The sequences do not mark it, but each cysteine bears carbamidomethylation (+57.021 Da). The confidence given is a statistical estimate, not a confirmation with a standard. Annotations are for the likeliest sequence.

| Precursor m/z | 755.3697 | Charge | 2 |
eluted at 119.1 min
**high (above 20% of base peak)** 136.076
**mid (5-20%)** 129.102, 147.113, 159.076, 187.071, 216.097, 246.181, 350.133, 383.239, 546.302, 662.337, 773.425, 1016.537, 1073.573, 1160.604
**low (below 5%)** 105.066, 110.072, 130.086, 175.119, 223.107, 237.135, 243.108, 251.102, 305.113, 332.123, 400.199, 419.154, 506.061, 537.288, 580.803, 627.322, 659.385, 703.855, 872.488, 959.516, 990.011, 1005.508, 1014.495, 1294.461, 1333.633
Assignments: y1 +K at 147.113 | y2 +V at 246.181 | y3 +H at 383.239 | y4 +Y at 546.302 | y5 +L at 659.385 | y6 +N at 773.425 | y7 +V at 872.488 | y10 +GGS at 1073.573 | y10++ at 537.288 | y11 +S at 1160.604 | y11++ at 580.803 | y12++ +Y at 662.337 | b2 +DA at 187.071 | b3 +Y at 350.133 | y1-H2O at 129.102 | y1-NH3 at 130.086 | b3-H2O at 332.123 | b4-H2O at 419.154 | a2 at 159.076 | internal YS-CO at 223.107 | internal HV at 237.135 | internal YS at 251.102 | internal YHV at 400.199 | imm(H) at 110.072 | imm(Y) at 136.076
Interpretation: DAYSGGSVNLYHVK
How sure: confident
Also possible: -
Elemental formula: C67H100N18O22; Calculated monoisotopic mass: 1508.7260 Da; Error: -0.7 ppm; Matched intensity: 87%; Bonds covered: 10 of 13; Protein match: Proteasome subunit beta (TRIADDRAFT_55706, B3RVM5); Neutral mass: 1508.725 Da

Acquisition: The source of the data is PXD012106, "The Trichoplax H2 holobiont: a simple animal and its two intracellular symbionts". This one is from Trichoplax sp. H2. Sample details: material: whole animals. Digestion protease: trypsin. The peptide ions were fragmented by HCD; the mass spectrometer was Q Exactive.